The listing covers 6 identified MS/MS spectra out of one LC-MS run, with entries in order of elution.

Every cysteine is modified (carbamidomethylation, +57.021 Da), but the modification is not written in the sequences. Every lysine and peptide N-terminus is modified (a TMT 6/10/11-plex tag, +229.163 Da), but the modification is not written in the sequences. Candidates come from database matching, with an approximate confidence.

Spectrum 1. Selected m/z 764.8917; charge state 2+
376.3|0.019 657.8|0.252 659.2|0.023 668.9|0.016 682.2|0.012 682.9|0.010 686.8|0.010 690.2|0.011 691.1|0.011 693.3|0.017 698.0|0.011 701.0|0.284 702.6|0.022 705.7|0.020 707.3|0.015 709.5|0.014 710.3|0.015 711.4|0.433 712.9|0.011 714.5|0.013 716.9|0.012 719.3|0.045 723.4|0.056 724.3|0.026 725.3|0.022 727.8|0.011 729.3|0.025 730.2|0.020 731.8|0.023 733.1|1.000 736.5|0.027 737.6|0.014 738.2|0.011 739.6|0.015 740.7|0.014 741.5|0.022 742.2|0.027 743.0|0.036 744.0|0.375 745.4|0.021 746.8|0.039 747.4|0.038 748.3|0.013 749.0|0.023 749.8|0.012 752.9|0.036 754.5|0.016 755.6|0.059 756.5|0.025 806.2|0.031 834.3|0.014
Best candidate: GM(+15.99)GSLDAM(+15.99)EK (strong, 90%)
Chemical formula: C57[13C]8H111N13[15N]2O22S2 | Taxon: Homo sapiens | Order not fixed by the main ion series: G1-D6, A7-K10
Interpreted peaks:
y4 723.4
y4 M+1 724.3

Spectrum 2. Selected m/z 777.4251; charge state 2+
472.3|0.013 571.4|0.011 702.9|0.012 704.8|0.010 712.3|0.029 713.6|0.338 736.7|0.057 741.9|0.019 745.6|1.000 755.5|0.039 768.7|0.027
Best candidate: LEVNM(+15.99)QAM(+15.99)K (strong, 90%)
Chemical formula: C60[13C]8H118N14[15N]2O20S2 | Taxon: Homo sapiens | Order not fixed by the main ion series: L1-K9
Interpreted peaks:
precursor-H2O^2 768.7

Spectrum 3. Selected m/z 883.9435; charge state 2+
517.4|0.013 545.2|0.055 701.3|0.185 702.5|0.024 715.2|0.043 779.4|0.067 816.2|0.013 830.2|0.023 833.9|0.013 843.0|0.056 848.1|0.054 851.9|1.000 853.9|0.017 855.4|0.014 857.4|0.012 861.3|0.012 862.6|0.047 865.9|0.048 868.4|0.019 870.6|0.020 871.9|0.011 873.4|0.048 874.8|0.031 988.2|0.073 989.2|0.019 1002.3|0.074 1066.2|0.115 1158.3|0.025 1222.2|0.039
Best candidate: SSLM(+15.99)DTADGVPVSSR (strong, 90%)
Chemical formula: C69[13C]4H124N19[15N]O28S | Taxon: Homo sapiens | Order not fixed by the main ion series: S1-D5, T6-D8, G9-V10, P11-R15
Interpreted peaks:
y7 701.3
b8 1066.2
y10 988.2
b5 779.4
y5 545.2
b10 1222.2
precursor-H2O^2 874.8
y7 M+1 702.5
y10 M+1 989.2

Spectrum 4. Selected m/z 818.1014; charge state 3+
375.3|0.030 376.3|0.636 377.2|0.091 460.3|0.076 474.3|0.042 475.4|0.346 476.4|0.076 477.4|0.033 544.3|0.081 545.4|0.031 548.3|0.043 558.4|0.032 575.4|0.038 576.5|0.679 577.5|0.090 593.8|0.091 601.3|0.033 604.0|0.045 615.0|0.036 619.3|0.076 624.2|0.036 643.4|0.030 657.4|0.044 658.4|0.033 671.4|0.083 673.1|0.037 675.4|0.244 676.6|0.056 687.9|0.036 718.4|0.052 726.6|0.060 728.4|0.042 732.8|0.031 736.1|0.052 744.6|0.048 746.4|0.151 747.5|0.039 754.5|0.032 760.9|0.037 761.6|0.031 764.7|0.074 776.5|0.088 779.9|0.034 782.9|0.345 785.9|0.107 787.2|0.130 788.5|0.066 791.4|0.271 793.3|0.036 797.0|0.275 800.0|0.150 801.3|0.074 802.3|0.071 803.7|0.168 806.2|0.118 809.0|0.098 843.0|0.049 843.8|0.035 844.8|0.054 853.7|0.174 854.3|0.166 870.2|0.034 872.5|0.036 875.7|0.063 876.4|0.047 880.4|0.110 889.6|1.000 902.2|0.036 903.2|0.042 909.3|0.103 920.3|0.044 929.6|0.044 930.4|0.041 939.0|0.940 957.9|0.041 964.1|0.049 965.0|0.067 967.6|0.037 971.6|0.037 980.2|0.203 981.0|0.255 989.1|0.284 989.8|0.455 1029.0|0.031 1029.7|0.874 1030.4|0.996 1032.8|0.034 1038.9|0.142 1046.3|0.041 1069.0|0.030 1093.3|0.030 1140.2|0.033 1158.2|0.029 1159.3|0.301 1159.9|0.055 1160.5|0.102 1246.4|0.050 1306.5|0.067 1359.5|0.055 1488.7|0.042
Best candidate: TEPTEDSGISLEM(+15.99)AAVTVK (very strong, 99%)
Chemical formula: C99[13C]8H180N22[15N]2O38S | Taxon: Homo sapiens | Order not fixed by the main ion series: T1-E2, P3-E5, D6-S10, M13-A14
Interpreted peaks:
b15^2 889.6
b16^2 939.0
y3 576.5
y1 376.3
b17^2 989.8
y2 475.4
y4 675.4
b14^2 853.7
y5 746.4
b18^2 1038.9
b5 787.2
b15-H2O^2 880.4
y1 M+1 377.2
y3 M+1 577.5
b11-H2O^2 671.4
b2 460.3
y2 M+1 476.4
y4 M+1 676.6
b11 1359.5
y9^2 604.0
y4-H2O 657.4
y5-H2O 728.4
b12 1488.7
y5 M+1 747.5

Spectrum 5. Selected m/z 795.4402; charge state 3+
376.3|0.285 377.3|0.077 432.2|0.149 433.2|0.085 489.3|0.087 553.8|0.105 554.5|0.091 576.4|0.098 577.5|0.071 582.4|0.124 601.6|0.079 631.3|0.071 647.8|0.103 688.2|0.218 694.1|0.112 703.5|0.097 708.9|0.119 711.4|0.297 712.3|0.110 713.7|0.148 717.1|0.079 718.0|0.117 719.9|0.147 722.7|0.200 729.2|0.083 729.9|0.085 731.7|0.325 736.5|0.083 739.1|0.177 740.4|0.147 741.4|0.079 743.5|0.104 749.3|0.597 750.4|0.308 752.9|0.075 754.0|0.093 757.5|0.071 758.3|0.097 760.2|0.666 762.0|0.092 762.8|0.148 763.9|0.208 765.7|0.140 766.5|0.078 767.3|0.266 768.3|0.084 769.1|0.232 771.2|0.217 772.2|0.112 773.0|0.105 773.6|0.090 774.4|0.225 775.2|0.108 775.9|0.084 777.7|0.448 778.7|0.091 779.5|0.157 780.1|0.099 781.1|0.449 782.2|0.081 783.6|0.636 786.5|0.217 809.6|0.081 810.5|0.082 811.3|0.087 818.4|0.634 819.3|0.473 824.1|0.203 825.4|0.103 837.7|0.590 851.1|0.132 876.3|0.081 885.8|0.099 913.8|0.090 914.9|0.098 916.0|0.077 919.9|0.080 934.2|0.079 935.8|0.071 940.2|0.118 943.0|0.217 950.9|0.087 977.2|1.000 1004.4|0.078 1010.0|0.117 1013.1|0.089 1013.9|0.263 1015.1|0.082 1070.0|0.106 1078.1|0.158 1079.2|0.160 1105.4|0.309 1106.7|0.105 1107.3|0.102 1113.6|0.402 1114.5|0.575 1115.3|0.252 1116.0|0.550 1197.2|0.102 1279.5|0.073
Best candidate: EFQDKGPNSVLPLYYR (very strong, 99%)
Chemical formula: C105[13C]8H172N24[15N]2O30 | Taxon: Homo sapiens | Order not fixed by the main ion series: E1-F2, P7-N8, P12-Y15
Interpreted peaks:
y12^2 818.4
b4 749.3
b11^2 837.7
b10^2 781.1
b9^2 731.7
b15^2 1105.4
b4 M+1 750.4
y5 711.4
b8^2 688.2
b6^2 582.4
y14^2 940.2
y5 M+1 712.3
b5^2 or y9-H2O^2 553.8
b5 1106.7
y13^2 876.3

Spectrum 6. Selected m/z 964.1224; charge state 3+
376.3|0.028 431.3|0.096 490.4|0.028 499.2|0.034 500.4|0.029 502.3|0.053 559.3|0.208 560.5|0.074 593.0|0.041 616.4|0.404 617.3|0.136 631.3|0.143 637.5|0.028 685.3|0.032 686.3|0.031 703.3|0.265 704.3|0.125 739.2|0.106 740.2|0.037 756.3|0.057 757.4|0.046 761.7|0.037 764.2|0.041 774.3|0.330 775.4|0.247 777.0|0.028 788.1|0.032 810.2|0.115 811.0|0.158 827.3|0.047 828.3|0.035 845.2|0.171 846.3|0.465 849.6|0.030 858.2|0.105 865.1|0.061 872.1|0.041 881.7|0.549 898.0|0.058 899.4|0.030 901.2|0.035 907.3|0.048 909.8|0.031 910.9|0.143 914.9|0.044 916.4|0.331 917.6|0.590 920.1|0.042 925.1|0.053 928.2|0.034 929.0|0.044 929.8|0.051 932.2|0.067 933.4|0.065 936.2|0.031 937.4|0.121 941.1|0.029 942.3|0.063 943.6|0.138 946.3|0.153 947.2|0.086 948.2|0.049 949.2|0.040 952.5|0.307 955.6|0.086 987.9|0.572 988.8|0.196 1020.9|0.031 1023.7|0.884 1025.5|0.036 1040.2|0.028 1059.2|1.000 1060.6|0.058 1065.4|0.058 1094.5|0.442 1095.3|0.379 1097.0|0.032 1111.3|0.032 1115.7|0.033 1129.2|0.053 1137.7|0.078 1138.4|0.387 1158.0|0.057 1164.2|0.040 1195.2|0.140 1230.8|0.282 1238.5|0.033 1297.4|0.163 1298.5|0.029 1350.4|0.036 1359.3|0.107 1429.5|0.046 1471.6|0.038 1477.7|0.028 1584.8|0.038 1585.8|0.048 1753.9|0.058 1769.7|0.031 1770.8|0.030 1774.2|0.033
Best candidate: GPADM(+15.99)ASQCWGAAAAAAAAAAASGGAQQR (strong, 90%)
Chemical formula: C115[13C]4H189N38[15N]O41S2 | Taxon: Homo sapiens | Order not fixed by the main ion series: G1-A12, Q27-R29
Interpreted peaks:
b21^2 1059.2
b20^2 1023.7
b19^2 987.9
b16^2 881.7
b15^2 846.3
b22^2 1094.5
y6 616.4
b23^2 1138.4
y10 916.4
y8 774.3
b18^2 952.5
b26^2 1230.8
y7 703.3
y5 559.3
b25^2 1195.2
b18-H2O^2 943.6
y6 M+1 617.3
y7 M+1 704.3
b14^2 810.2
b12^2 739.2
y3 431.3
y4 502.3
y7-H2O 685.3
y10-NH3 899.4
b12 1477.7

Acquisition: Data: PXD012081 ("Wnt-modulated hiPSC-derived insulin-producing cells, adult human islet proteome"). Organism: Homo sapiens. Sample details: run type: fraction series; material: hiPSC-derived pancreatic endocrine cells and adult pancreatic islets (mixed in TMT pool); extract: basic pH reversed-phase peptide fraction. Protease for the digest: trypsin. MS2 spectra: CID, acquired on Orbitrap Fusion. MS2 resolution: low (0.5 m/z tolerance).